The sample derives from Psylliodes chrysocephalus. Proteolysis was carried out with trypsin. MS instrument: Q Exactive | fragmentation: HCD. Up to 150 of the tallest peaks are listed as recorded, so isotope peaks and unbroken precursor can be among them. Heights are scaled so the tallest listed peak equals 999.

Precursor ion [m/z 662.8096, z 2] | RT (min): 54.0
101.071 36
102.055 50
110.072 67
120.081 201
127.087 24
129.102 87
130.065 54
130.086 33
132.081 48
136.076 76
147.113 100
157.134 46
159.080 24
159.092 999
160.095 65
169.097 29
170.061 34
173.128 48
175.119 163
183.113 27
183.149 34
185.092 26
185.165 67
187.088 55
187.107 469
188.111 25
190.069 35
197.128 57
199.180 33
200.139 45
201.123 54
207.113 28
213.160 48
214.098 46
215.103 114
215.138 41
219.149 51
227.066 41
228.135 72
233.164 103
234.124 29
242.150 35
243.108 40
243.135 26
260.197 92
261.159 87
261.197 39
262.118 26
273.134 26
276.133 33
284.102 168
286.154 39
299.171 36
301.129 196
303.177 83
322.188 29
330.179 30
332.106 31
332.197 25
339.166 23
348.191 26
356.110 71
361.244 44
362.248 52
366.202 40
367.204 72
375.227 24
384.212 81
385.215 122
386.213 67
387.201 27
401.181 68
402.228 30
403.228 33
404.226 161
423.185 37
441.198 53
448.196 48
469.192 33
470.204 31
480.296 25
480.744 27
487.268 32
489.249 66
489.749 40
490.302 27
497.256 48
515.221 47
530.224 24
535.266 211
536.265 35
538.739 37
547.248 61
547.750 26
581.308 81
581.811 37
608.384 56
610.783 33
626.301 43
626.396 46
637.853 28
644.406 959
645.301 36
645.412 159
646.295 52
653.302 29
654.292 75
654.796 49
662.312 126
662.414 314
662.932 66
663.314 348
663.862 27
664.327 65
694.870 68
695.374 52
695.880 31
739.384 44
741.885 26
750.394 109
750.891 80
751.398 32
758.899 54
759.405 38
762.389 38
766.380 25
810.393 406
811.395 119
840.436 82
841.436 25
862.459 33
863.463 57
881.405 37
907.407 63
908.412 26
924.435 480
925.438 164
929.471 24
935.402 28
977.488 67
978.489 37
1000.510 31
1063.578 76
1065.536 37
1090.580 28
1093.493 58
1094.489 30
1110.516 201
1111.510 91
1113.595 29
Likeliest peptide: DVWNFQMTQR (0.99)
Modified residues: none; Formula: C58H85N17O17S; Calculated mass: 1323.6030 Da; Precursor mass error: +1.2 ppm; Matched intensity: 42%; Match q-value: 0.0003; Observed mass: 1323.605 Da
Marked peaks: 159.092 is imm(W), 924.435 is y_7, 187.107 is a_2, 810.393 is y_6, 535.266 is y_4, 120.081 is imm(F), 1110.516 is y_8, 301.129 is int(WN), 925.438 is y_7 isotope, 175.119 is y_1, 404.226 is y_3, 811.395 is y_6 isotope, 215.103 is b_2, 1111.510 is y_8 isotope, 303.177 is y_2, 654.292 is precursor-NH3²⁺, 401.181 is b_3, 386.213 is y_3-H2O, 160.095 is imm(W) isotope, 907.407 is y_7-NH3, 547.248 is y_8-NH3²⁺, 1093.493 is y_8-NH3, 646.295 is y_5-NH3, 654.796 is precursor-NH3²⁺ isotope, 448.196 is int(WNF), 515.221 is b_4, 286.154 is y_2-NH3, 101.071 is imm(Q), 536.265 is y_4 isotope, 276.133 is int(FQ), 1094.489 is y_8-NH3 isotope, 234.124 is int(NF-CO), 387.201 is y_3-NH3, 908.412 is y_7-NH3 isotope, 547.750 is y_8-NH3²⁺ isotope, 262.118 is int(NF), 273.134 is int(WN-CO), 188.111 is a_2 isotope